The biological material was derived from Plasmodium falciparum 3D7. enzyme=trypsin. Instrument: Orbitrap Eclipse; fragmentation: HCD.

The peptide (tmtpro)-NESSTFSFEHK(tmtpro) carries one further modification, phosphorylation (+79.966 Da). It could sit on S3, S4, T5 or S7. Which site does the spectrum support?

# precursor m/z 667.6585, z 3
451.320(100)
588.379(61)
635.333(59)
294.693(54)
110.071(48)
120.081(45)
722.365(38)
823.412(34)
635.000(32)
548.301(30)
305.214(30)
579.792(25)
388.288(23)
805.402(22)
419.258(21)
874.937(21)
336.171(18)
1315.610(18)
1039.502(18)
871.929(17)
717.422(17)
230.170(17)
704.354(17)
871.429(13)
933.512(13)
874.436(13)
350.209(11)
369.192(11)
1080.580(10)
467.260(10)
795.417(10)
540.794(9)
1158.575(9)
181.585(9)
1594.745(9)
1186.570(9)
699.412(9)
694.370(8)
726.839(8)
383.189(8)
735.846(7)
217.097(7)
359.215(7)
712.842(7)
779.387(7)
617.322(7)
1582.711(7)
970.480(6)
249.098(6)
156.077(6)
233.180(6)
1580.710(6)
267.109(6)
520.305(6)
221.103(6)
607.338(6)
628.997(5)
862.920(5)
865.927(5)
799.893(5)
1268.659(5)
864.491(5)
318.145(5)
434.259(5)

S7, not T5, is consistent with b5 at 823.412 and b6 at 970.480. A modification at S7 accounts for b4 at 722.365, b5 at 823.412 and b6 at 970.480, whereas one at S4 does not. Ion(s) b4 at 722.365, b5 at 823.412 and b6 at 970.480: match for S7, no match for S3. The peptide is (tmtpro)-NESSTFS(ph)FEHK(tmtpro), with the modification on S7.

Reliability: very strong
Assigned peaks: 110.071: immonium H | 120.081: immonium F | 249.098: internal EH-H2O | 267.109: internal EH | 294.693: y2^2 | 305.214: intact tag | 350.209: y3-H2O^2 | 359.215: y3^2 | 419.258: b1 | 451.320: y1 | 467.260: y5-H3PO4^2 | 520.305: a2 | 540.794: y6-H3PO4^2 | 548.301: b2 | 588.379: y2 | 607.338: a3 | 617.322: b3-H2O | 635.000: parent-H3PO4^3 | 635.333: b3 | 694.370: a4 | 699.412: y3-H2O | 704.354: b4-H2O | 717.422: y3 | 722.365: b4 | 726.839: b10-H3PO4^2 | 795.417: a5 | 805.402: b5-H2O | 823.412: b5 | 864.491: y4 | 933.512: y5-H3PO4 | 970.480: b6 | 1039.502: b7-H3PO4 | 1080.580: y6-H3PO4 | 1186.570: b8-H3PO4 | 1268.659: y8-H3PO4 | 1315.610: b9-H3PO4 | 1582.711: y10